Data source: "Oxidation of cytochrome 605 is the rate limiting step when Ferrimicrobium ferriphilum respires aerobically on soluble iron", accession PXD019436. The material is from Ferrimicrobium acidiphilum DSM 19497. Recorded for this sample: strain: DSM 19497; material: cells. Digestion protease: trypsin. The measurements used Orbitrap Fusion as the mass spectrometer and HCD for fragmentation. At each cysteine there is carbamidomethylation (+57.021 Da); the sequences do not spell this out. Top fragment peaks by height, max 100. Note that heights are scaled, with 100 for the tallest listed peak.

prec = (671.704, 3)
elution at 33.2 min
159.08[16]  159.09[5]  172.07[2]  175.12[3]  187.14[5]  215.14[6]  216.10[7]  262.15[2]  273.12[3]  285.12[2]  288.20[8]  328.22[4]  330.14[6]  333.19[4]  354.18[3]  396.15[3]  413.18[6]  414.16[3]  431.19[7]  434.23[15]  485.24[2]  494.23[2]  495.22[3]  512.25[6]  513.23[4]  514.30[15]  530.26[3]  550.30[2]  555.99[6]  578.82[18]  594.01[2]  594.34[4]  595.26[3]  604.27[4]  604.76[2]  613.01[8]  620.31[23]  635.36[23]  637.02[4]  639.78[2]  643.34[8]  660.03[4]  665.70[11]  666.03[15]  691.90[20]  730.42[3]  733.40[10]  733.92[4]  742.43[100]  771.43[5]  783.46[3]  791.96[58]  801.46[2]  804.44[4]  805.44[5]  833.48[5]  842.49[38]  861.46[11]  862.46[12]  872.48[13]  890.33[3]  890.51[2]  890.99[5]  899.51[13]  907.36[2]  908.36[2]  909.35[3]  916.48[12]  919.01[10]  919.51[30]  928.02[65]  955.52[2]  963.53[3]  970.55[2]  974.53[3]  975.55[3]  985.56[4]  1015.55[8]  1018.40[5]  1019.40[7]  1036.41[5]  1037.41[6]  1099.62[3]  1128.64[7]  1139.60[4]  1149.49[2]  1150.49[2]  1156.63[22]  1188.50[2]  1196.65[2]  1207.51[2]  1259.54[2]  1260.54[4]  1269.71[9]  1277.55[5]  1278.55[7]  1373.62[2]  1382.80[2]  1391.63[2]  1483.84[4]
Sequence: SAGNTVTLIGNLTKEPELR
Estimated confidence: high, 99%
Lower-ranked matches: none in contention
Modified residues: none | Chemical formula: C86H149N25O30 | Bonds covered: 17 of 18 | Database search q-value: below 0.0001 | Taxon: Ferrimicrobium acidiphilum | Measured neutral mass: 2012.090 Da
Assignments: 175.12 y1, 288.20 y2, 514.30 y4, 643.34 y5, 771.43 y6, 872.48 y7, 985.56 y8, 1099.62 y9, 550.30 y9^2+, 1156.63 y10, 578.82 y10^2+, 1269.71 y11, 635.36 y11^2+, 1382.80 y12, 691.90 y12^2+, 1483.84 y13, 742.43 y13^2+, 791.96 y14^2+, 842.49 y15^2+, 899.51 y16^2+, 928.02 y17^2+, 963.53 y18^2+, 159.08 b2, 216.10 b3, 330.14 b4, 431.19 b5, 530.26 b6, 1139.60 y10-NH3, 733.92 y13-NH3^2+, 833.48 y15-H2O^2+, 890.51 y16-H2O^2+, 890.99 y16-NH3^2+, 919.01 y17-H2O^2+, 919.51 y17-NH3^2+, 413.18 b5-H2O, 414.16 b5-NH3, 512.25 b6-H2O, 513.23 b6-NH3, 665.70 prec-H2O^3+, 666.03 prec-NH3^3+, 172.07 internal GN, 187.14 internal TL-CO, 215.14 internal TL, 273.12 internal GNT, 328.22 internal TLI